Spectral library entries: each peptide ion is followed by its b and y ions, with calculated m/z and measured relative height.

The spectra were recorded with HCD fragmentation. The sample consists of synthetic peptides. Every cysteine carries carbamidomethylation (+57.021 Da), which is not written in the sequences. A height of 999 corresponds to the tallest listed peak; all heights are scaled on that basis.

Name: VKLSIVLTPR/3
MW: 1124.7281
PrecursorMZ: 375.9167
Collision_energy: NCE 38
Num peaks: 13
136.5895 20 y2(2+)
175.1190 689 y1
228.1707 140 b2
272.1717 679 y2
341.2547 120 b3
373.2194 509 y3
393.2476 110 y7(2+)
428.2867 100 b4
486.3035 999 y4
541.3708 150 b5
585.3719 190 y5
640.4392 10 b6
785.4880 10 y7

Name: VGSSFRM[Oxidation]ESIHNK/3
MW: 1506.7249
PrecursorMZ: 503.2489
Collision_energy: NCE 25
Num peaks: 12
147.1128 20 y1
157.0972 90 b2
244.1292 20 b3
261.1557 30 y2
398.2146 20 y3
515.7585 20 y8(2+)
589.2928 40 y9(2+)
598.3307 10 y5
624.2955 10 b11(2+)
632.8088 70 y10(2+)
676.3248 390 y11(2+)
704.8355 999 y12(2+)

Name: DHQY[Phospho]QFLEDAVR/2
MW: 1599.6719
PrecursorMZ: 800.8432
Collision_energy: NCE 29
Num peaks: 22
175.1190 210 y1
253.0931 999 b2
274.1874 50 y2
345.2245 370 y3
381.1517 320 b3
450.1578 10 b6(2+)
460.2514 210 y4
589.2940 250 y5
624.1814 200 b4
674.8003 150 y10(2+)
702.3781 250 y6
743.3298 729 y11(2+)
752.2399 140 b5
849.4465 300 y7
899.3083 130 b6
977.5051 290 y8
1012.3924 120 b7
1141.4351 100 b8
1220.5348 559 y9
1327.4990 60 b10
1348.5933 300 y10
1426.5675 60 b11

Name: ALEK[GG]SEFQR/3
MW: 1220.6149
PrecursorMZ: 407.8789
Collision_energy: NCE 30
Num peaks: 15
175.1190 220 y1
185.1284 280 b2
225.6266 30 y3(2+)
303.1775 250 y2
314.1711 20 b3
450.2459 699 y3
454.7329 120 y6(2+)
460.2296 20 b7(2+)
519.2542 50 y7(2+)
556.3090 20 b4
575.7962 40 y8(2+)
579.2885 310 y4
666.3206 999 y5
908.4584 50 y6
1037.5011 10 y7

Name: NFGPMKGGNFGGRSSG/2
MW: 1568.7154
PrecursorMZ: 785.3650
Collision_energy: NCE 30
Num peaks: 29
250.1034 10 y3
262.1186 230 b2
319.1401 130 b3
416.1928 30 b4
463.2259 40 y5
512.2520 330 y11(2+)
520.2474 110 y6
547.2333 50 b5
554.2557 20 b11(2+)
577.7722 30 y12(2+)
582.7664 10 b12(2+)
626.2986 430 y13(2+)
654.8093 979 y14(2+)
660.8170 90 b13(2+)
667.3158 90 y7
675.3283 40 b6
704.3329 50 b14(2+)
728.3435 400 y15(2+)
732.3497 40 b7
747.8489 30 b15(2+)
781.3588 50 y8
789.3712 50 b8
838.3802 170 y9
895.4017 999 y10
903.4141 30 b9
1023.4966 240 y11
1154.5371 70 y12
1251.5898 180 y13
1308.6113 200 y14

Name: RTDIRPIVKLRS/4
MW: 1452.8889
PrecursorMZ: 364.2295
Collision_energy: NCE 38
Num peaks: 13
252.1686 20 y4(2+)
258.1561 70 b2
262.1510 140 y2
321.6877 350 b5(2+)
370.2141 290 b6(2+)
373.1830 999 b3
375.2350 729 y3
406.7713 10 y7(2+)
426.7561 140 b7(2+)
484.8218 30 y8(2+)
503.3300 410 y4
602.3984 70 y5
812.5353 10 y7

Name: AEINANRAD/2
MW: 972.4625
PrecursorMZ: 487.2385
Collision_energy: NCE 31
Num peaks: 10
201.0870 519 b2
205.0819 30 y2
314.1711 30 b3
361.1830 40 y3
387.1987 20 y7(2+)
475.2259 160 y4
546.2631 320 y5
660.3060 999 y6
773.3900 549 y7
902.4326 30 y8

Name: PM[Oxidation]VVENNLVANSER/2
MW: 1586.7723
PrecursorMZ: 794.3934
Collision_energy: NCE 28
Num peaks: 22
175.1190 111 y1
245.0954 999 b2
304.1616 44 y2
344.1638 621 b3
391.1936 133 y3
443.2323 355 b4
505.2365 155 y4
572.2748 133 b5
576.2736 533 y5
675.3420 333 y6
686.3178 67 b6
745.8670 44 y13(2+)
788.4261 200 y7
800.3607 44 b7
902.4690 178 y8
913.4448 44 b8
1012.5132 44 b9
1016.5120 422 y9
1145.5546 666 y10
1244.6229 488 y11
1343.6914 466 y12
1490.7268 22 y13

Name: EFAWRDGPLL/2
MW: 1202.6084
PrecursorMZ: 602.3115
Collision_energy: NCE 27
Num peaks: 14
132.1019 599 y1
245.1860 90 y2
277.1183 250 b2
342.2387 80 y3
348.1554 80 b3
399.2602 70 y4
464.2560 70 y8(2+)
480.2221 100 b8(2+)
670.3882 410 y6
690.3358 90 b5
856.4676 509 y7
862.3842 150 b7
927.5047 999 y8
1072.5210 150 b9

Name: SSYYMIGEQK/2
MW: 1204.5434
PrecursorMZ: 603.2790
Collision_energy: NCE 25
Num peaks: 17
147.1128 90 y1
175.0713 200 b2
275.1714 90 y2
338.1347 280 b3
404.2140 60 y3
434.7153 30 y7(2+)
461.2354 589 y4
501.1980 110 b4
516.2469 210 y8(2+)
559.7630 20 y9(2+)
574.3195 509 y5
632.2385 70 b5
705.3600 969 y6
745.3225 40 b6
868.4233 999 y7
1031.4867 430 y8
1118.5187 20 y9

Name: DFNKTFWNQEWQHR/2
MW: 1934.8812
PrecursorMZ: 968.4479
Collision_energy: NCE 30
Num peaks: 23
175.1190 490 y1
263.1026 370 b2
312.1779 380 y2
377.1456 230 b3
440.2365 320 y3
505.2405 190 b4
606.2882 400 b5
626.3157 500 y4
716.3312 70 y10(2+)
753.3566 120 b6
755.3583 280 y5
780.3787 420 y11(2+)
837.4002 180 y12(2+)
883.4169 290 y6
910.9344 210 y13(2+)
939.4359 80 b7
997.4598 739 y7
1053.4789 60 b8
1183.5392 939 y8
1310.5801 40 b10
1330.6075 999 y9
1431.6553 989 y10
1761.7769 40 b13